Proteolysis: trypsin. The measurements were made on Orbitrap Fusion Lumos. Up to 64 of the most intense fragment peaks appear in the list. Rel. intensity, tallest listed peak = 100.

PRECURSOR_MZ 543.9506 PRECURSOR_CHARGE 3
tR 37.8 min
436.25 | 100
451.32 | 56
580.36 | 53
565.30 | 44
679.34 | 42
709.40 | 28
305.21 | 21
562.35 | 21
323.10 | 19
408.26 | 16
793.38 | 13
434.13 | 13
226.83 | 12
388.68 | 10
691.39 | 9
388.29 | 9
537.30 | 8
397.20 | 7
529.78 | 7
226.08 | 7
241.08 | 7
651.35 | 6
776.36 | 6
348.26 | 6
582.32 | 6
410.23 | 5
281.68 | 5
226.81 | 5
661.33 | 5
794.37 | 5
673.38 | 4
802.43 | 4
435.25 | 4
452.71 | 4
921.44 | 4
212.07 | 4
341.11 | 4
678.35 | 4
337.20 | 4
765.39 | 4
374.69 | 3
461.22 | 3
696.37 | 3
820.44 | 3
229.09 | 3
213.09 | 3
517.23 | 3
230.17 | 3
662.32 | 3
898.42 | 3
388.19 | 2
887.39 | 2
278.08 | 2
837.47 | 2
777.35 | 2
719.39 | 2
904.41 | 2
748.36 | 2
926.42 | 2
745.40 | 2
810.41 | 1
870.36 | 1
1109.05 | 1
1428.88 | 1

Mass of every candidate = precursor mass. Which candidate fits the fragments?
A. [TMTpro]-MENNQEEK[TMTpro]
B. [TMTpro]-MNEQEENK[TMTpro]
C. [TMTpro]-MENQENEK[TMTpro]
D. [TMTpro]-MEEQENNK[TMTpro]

The answer is A.

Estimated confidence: 0.99
Peak assignments: 451.32 (y1+), 580.36 (y2+), 709.40 (y3+), 837.47 (y4+), 436.25 (b1+), 565.30 (b2+), 679.34 (b3+), 793.38 (b4+), 921.44 (b5+), 562.35 (y2-H2O+), 281.68 (y2-H2O++), 691.39 (y3-H2O+), 820.44 (y4-NH3+), 410.23 (y4-H2O++), 661.33 (b3-H2O+), 662.32 (b3-NH3+), 776.36 (b4-NH3+), 904.41 (b5-NH3+), 408.26 (a1+), 537.30 (a2+), 651.35 (a3+), 765.39 (a4+), 229.09 (int. NN), 305.21 (whole tag)